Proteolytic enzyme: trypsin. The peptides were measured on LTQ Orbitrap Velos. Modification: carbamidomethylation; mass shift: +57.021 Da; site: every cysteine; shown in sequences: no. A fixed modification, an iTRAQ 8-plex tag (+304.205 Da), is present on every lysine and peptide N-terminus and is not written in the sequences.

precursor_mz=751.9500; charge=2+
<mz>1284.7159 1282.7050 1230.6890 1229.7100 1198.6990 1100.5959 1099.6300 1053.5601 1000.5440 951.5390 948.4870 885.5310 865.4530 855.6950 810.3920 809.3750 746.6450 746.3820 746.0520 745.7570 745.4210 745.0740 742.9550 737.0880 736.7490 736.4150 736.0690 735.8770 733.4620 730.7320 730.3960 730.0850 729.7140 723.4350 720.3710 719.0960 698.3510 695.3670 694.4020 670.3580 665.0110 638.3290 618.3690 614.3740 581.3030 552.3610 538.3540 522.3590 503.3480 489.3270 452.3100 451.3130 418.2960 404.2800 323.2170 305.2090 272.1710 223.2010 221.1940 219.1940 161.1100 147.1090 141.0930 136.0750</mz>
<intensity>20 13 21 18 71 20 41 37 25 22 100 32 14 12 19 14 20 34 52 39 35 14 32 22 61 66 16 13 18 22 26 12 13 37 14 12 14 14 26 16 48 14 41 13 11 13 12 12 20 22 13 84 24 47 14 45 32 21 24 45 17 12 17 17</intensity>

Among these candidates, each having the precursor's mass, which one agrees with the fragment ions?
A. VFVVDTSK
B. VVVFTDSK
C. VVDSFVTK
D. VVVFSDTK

Chosen: C (VVDSFVTK). Matched b and y ions per candidate: 4 for A, 6 for B, 9 for C and 7 for D.

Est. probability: 0.95
Peak identities: y(1) = 451.3130; b(1) = 404.2800; cleaved tag = 305.2090; b(3) = 618.3690; y(7) = 1099.6300; y(5) = 885.5310; precursor-18(2+) = 742.9550; y(6) = 1000.5440; b(6) = 951.5390; b(2) = 503.3480; y(2) = 552.3610